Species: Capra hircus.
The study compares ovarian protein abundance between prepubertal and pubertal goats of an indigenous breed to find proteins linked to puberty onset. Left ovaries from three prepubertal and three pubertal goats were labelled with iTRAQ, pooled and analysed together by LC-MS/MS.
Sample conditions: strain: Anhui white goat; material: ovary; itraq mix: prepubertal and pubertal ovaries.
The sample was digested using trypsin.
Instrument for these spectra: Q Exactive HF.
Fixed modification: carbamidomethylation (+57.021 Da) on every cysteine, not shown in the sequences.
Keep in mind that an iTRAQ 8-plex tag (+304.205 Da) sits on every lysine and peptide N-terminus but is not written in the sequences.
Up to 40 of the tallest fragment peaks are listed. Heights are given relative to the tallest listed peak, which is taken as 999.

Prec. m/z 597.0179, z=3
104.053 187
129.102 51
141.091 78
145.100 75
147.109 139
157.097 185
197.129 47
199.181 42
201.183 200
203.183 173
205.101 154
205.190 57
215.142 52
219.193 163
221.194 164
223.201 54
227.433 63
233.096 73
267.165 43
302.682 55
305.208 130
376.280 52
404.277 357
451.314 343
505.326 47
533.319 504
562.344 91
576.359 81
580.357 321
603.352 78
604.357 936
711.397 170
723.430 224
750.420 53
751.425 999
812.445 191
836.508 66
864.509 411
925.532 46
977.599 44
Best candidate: VEAFLITMEK - 0.99
Mods: only the fixed ones
Elemental formula: C68[13C]14H137N17[15N]2O22S
Precursor mass error: +0.1 ppm
Bond coverage: 9 of 9
Protein: Insulin-degrading enzyme (IDE, A0A452EWG8)
Taxon: Capra hircus
Residues whose order the peaks leave open: none
Marked peaks:
104.053 → imm. M
205.101 → internal TM-CO
233.096 → internal TM
376.280 → a1
404.277 → b1
451.314 → y1
505.326 → a2
533.319 → b2
562.344 → y2-H2O
576.359 → a3
580.357 → y2
604.357 → b3
711.397 → y3
723.430 → a4
751.425 → b4
812.445 → y4
836.508 → a5
864.509 → b5
925.532 → y5
977.599 → b6